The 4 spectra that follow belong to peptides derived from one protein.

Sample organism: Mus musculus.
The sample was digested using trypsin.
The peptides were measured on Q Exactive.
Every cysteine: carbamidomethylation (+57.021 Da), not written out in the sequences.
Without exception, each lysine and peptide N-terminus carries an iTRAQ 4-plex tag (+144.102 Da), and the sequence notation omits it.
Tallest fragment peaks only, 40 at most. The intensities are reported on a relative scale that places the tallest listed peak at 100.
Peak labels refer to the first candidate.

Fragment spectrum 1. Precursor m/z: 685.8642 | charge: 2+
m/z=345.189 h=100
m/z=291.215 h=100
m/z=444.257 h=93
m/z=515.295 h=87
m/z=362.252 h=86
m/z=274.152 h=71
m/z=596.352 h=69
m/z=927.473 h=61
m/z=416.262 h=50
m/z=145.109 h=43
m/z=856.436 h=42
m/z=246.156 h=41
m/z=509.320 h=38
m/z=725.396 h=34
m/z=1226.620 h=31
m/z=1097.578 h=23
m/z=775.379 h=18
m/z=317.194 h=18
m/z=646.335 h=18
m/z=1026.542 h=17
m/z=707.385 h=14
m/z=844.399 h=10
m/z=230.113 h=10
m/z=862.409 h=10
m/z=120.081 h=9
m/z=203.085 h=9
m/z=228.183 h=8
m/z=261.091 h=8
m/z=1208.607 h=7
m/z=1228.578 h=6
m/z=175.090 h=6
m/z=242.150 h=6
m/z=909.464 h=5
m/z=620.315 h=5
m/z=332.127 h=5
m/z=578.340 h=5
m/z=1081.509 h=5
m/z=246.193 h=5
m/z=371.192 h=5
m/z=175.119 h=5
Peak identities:
b2+ 345.189
y1+ 291.215
b3+ 444.257
b4+ 515.295
y2+ 362.252
b1+ 274.152
y4+ 596.352
y7+ 927.473
a3+ 416.262
cleaved tag 145.109
y6+ 856.436
a1+ 246.156
y3+ 509.320
y5+ 725.396
y9+ 1097.578
b6+ 775.379
a2+ 317.194
b5+ 646.335
y8+ 1026.542
y5-H2O+ 707.385
b7-H2O+ 844.399
b7+ 862.409
immonium F 120.081
internal-AM 203.085
internal-ME 261.091
internal-AM-CO 175.090
internal-AVA 242.150
y7-H2O+ 909.464
internal-AME 332.127
y4-H2O+ 578.340
Top hit: EAVAMESFAK (0.99)

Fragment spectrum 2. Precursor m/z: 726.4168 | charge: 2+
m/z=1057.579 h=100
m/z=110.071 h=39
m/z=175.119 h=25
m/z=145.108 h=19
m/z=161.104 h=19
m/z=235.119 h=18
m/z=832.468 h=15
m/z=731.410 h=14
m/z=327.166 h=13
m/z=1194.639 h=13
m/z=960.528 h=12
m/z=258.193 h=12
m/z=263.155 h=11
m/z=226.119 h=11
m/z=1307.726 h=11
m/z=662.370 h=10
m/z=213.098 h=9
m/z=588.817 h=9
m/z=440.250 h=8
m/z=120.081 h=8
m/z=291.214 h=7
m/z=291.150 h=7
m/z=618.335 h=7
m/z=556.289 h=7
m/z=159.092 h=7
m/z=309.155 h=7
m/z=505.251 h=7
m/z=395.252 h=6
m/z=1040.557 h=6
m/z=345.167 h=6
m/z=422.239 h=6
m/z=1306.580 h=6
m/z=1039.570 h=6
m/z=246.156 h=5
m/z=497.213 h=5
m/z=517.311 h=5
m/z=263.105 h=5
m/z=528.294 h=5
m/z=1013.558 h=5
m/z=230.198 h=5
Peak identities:
y9+ 1057.579
immonium H 110.071
y1+ 175.119
cleaved tag 145.108
internal-HP 235.119
y7+ 832.468
internal-PQT 327.166
y10+ 1194.639
y8+ 960.528
b1+ 258.193
internal-PQ 226.119
y10-H2O++ 588.817
internal-PQTI 440.250
y5+ 618.335
immonium W 159.092
internal-PQT-H2O 309.155
y4+ 505.251
b2+ 395.252
y9-NH3+ 1040.557
y9-H2O+ 1039.570
a1+ 230.198
Top hit: IHPQTIISGWR (0.99)

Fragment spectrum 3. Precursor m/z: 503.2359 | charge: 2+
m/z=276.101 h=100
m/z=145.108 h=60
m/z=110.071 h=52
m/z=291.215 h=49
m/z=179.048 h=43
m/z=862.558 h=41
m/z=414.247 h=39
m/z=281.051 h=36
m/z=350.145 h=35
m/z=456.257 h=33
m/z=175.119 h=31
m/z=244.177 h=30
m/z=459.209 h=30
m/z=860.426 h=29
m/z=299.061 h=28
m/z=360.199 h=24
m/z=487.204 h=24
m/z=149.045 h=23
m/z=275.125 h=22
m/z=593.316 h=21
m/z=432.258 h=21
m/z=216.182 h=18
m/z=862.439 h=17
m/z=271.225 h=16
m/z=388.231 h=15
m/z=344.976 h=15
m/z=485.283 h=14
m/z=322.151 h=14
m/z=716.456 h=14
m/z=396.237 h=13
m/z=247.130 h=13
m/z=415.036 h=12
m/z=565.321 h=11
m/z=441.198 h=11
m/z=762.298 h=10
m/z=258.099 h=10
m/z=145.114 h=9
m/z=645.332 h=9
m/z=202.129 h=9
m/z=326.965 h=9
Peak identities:
y2+ 276.101
cleaved tag 145.108
immonium H 110.071
y1+ 179.048
internal-PDH 350.145
b3+ 456.257
b1+ 244.177
internal-PDHH 487.204
b4+ 593.316
a1+ 216.182
a4+ 565.321
y6+ 762.298
Top hit: VPDHHPC (0.99)

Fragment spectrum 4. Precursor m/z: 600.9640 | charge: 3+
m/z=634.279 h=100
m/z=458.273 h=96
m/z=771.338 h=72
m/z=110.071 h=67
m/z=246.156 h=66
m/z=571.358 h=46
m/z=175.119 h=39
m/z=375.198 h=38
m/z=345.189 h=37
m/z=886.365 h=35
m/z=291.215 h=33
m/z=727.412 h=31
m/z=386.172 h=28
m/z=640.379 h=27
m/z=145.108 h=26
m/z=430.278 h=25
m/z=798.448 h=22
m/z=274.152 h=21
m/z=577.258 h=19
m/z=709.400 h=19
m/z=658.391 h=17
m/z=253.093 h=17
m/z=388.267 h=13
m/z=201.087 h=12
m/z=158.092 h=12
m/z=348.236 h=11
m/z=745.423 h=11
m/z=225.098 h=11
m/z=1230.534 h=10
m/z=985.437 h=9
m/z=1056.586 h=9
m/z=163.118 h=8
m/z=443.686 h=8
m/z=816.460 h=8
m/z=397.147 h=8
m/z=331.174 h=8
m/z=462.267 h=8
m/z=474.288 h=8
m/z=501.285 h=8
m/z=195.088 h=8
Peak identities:
y6+ 634.279
b3+ 458.273
y7+ 771.338
immonium H 110.071
y2+ 246.156
b4+ 571.358
y1+ 175.119
y3+ 375.198
b2+ 345.189
y8+ 886.365
b6-H2O+ 727.412
y7++ 386.172
b5-H2O+ 640.379
cleaved tag 145.108
a3+ 430.278
b7-H2O+ 798.448
b1+ 274.152
y5+ 577.258
b5+ 658.391
internal-DH 253.093
internal-EA 201.087
y1-NH3+ 158.092
b6+ 745.423
internal-DH-CO 225.098
y12+ 1230.534
y9+ 985.437
y8++ 443.686
b7+ 816.460
internal-DHGS 397.147
internal-HG 195.088
Top hit: EALLSSAVDHGSDEAR (0.99)

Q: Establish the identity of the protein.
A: T-complex protein 1 subunit beta (Cct2, P80314).

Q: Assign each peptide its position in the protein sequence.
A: IHPQTIISGWR (121-131), EALLSSAVDHGSDEAR (139-154), EAVAMESFAK (432-441), VPDHHPC (529-535).

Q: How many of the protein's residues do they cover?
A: The coverage comes to 44 of 535 residues, or 8%.